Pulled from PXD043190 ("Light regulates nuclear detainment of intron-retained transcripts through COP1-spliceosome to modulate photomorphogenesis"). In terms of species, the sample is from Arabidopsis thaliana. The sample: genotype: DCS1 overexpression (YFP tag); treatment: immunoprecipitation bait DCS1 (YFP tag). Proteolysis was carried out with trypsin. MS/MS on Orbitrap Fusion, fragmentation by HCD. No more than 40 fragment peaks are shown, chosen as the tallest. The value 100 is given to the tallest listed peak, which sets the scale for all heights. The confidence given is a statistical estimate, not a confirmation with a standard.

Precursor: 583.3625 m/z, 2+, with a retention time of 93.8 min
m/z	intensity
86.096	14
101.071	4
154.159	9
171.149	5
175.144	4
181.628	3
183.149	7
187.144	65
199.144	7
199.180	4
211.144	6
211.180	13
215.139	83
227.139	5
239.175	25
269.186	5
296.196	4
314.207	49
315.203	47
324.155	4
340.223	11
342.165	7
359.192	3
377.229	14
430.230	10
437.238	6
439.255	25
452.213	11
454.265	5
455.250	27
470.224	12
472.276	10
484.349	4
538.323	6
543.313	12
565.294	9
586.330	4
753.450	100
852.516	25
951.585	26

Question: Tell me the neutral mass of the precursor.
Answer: The expression (m/z − 1.00728) × 2 evaluates to 1164.710 Da.

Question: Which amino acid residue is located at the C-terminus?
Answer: K, that is, lysine.

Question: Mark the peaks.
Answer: 315.203 [y3], 430.230 [y4], 543.313 [y5], 753.450 [y7], 377.229 [y7^2], 852.516 [y8], 951.585 [y9], 215.139 [b2], 314.207 [b3], 296.196 [b3-H2O], 187.144 [a2], 171.149 [int. VV-CO], 183.149 [int. PI-CO], 199.144 [int. VV], 211.144 [int. PI], 439.255 [int. PILD], 86.096 [Imm-L/I]

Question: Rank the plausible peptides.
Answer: TLVVPILDPAK
Posterior probability: 99%

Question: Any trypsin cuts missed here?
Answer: Count: 0.

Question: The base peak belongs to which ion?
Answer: Ion y7 is the peak at m/z 753.450: the last 7 residues (PILDPAK), charge 1+.

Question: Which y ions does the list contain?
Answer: y3, y4, y5, y7, y8 and y9.